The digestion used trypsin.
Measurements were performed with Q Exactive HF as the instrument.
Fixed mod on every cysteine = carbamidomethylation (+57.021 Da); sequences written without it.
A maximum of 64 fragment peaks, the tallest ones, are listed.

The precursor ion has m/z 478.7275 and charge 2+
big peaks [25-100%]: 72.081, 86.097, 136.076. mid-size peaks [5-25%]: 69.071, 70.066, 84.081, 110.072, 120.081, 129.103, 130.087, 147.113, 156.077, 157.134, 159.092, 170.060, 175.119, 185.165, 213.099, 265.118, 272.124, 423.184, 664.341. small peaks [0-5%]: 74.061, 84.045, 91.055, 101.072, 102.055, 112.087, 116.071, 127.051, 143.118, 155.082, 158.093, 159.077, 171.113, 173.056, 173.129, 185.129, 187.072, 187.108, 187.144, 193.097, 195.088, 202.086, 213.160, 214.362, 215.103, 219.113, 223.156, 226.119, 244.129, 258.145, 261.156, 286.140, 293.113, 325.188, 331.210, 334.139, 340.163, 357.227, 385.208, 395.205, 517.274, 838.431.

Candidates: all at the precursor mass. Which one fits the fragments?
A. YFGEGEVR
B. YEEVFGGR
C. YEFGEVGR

Choice C (YEFGEVGR). Matched fragment ions of the b and y series: 1 for A, 3 for B and 5 for C.

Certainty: 95%
Labelled peaks: [(72.08, "Imm-V"), (84.05, "Imm-E-H2O"), (102.06, "Imm-E"), (112.09, "Imm-R-NH3"), (120.08, "Imm-F"), (136.08, "Imm-Y"), (158.09, "y1-NH3"), (175.12, "y1"), (265.12, "a2"), (286.14, "int GEV"), (293.11, "b2"), (331.21, "y3"), (334.14, "int EFG"), (517.27, "y5"), (664.34, "y6")]